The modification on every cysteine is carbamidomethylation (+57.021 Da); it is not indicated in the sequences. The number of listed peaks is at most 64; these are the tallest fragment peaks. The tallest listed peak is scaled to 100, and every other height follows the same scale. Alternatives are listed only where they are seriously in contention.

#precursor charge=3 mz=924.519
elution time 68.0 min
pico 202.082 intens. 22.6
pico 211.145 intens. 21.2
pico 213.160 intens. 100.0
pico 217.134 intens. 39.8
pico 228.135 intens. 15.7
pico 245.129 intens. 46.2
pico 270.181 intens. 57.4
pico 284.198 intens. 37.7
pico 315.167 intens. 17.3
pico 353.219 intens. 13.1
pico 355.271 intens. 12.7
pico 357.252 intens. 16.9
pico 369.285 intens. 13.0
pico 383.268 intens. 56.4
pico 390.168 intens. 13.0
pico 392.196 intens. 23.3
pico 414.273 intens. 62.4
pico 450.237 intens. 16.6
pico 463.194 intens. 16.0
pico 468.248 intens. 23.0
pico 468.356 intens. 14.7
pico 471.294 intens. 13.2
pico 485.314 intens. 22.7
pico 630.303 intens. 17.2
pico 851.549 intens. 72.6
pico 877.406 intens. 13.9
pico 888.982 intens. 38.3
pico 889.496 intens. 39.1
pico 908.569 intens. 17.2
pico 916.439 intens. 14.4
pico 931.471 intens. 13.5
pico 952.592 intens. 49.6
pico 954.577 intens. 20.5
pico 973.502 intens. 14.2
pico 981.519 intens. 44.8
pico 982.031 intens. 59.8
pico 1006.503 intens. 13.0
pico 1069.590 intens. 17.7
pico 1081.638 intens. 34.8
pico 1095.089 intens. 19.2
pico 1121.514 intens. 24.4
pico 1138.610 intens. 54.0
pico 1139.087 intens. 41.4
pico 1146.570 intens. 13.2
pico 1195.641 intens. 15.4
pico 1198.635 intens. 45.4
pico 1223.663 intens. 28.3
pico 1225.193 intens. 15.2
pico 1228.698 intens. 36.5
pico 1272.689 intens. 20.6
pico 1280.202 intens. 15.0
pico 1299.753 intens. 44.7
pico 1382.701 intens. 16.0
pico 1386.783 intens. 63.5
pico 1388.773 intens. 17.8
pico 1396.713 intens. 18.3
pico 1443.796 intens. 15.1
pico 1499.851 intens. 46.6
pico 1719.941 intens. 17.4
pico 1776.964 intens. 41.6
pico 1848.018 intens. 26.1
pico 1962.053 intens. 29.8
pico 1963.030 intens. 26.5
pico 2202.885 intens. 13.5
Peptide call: no peptide assigned
Observed mass: 2770.535 Da

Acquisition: Derived from Galleria mellonella. Conditions of this sample: material: saliva; time: larva; medium: beeswax. Enzymatic digestion was performed using trypsin. Data acquired on Q Exactive HF.